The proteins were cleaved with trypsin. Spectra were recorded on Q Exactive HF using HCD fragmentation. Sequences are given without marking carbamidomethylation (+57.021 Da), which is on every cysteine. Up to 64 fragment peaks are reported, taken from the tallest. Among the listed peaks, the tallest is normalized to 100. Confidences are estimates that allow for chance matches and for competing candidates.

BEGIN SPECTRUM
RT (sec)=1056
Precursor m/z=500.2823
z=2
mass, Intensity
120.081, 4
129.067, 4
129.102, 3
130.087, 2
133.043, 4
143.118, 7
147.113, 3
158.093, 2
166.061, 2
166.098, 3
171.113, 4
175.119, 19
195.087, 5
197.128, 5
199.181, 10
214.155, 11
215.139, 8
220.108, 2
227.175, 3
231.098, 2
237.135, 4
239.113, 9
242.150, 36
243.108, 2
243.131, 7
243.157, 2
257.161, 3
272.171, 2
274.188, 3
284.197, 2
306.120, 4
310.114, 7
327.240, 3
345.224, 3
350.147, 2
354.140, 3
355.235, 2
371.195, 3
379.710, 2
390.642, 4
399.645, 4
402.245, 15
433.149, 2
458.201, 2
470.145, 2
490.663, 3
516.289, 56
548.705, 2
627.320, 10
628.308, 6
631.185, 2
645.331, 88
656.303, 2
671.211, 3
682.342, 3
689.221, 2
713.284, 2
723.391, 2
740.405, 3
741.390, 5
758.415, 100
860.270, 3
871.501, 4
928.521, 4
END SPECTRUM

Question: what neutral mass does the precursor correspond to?
Multiplying (m/z − 1.00728) by 2 gives a neutral mass of 998.550 Da.

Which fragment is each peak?
y1 +R at 175.119, y2 +V at 274.188, y3 +A at 345.224, y4 +G at 402.245, y5 +N at 516.289, y6 +E at 645.331, y7 +L at 758.415, y7^2 at 379.710, y8 +I at 871.501, y9 +G at 928.521, b2 +AG at 129.067, b3 +I at 242.150, b4 +L at 355.235, y1-NH3 at 158.093, y2-NH3 at 257.161, y6-H2O at 627.320, y6-NH3 at 628.308, y7-H2O at 740.405, y7-NH3 at 741.390, y7-NH3^2 at 371.195, a3 at 214.155, a4 at 327.240, GI-CO internal at 143.118, GI internal at 171.113, IL-CO internal at 199.181, IL internal at 227.175, NGA internal at 243.108, GIL internal at 284.197

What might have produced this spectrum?
1. AGILENGAVR (secure)

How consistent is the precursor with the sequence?
The theoretical value, m/z 500.2827, yields a relative error of -0.8 ppm.